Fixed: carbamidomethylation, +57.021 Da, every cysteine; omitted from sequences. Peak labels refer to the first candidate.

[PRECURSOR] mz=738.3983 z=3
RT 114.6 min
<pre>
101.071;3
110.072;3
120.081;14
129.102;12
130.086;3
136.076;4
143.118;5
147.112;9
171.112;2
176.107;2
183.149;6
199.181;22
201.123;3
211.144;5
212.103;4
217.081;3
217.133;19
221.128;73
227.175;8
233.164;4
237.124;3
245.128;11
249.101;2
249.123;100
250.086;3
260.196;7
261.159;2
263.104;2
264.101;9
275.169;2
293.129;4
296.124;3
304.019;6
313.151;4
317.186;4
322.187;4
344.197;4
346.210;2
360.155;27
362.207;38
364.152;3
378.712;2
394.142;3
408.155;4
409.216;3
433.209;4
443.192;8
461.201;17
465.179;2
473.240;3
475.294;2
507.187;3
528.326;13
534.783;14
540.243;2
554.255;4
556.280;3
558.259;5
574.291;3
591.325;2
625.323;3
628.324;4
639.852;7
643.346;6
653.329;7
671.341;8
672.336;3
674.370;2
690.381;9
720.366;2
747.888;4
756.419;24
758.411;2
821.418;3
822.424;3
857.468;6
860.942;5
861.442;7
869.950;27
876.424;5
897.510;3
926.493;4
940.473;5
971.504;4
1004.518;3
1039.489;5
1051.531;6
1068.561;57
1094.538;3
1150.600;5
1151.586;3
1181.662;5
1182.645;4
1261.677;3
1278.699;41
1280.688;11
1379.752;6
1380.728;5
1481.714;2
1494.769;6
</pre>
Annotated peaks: y1 +K at 147.112, y4 +PQR at 528.326, y6 +PM at 756.419, y6++ at 378.712, y7 +T at 857.468, y8 +N at 971.504, y9 +P at 1068.561, y9++ at 534.783, y10++ +L at 591.325, y11 +P at 1278.699, y11++ at 639.852, y12 +T at 1379.752, y12++ at 690.381, y13 +D at 1494.769, y13++ at 747.888, y14++ +F at 821.418, y15++ +P at 869.950, y16++ +L at 926.493, b2 +TF at 249.123, b3 +I at 362.207, b4 +L at 475.294, y1-H2O at 129.102, y1-NH3 at 130.086, y9-NH3 at 1051.531, y11-NH3 at 1261.677, y15-H2O++ at 860.942, y15-NH3++ at 861.442, b3-H2O at 344.197, a2 at 221.128, int. LP-CO at 183.149, int. IL-CO at 199.181, int. LP at 211.144, int. PN at 212.103, int. DT at 217.081, int. PF-CO at 217.133, int. IL at 227.175, int. FI-CO at 233.164, int. PF at 245.128, int. FI at 261.159, int. FD at 263.104, int. PNT at 313.151, int. PFD at 360.155, int. FDT at 364.152, int. PFDT at 461.201, int. LPFD at 473.240, int. PFDTP at 558.259, int. PFDTPL at 671.341, immonium Q at 101.071, immonium F at 120.081
Interpretation: TFILPFDTPLPNTPMPQRK (0.99)
PTMs: none | Elemental formula: C103H161N25O27S | Precursor error: +0.7 ppm | Backbone bonds with an ion: 14 of 18 | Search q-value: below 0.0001 | Protein match: Formate dehydrogenase-specific chaperone (HCBAA847_0621, A0AAI8MLN9) | Protein positions: 78-96 | Species: Helicobacter cinaedi | Neutral mass: 2212.173 Da

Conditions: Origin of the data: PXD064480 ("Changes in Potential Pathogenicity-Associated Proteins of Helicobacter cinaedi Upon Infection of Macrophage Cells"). The sample is from Helicobacter cinaedi CCUG 18818 = ATCC BAA-847. Conditions of this sample: strain: ATCC BAA-847. The proteins had been digested by trypsin. Acquisition was done on Q Exactive HF.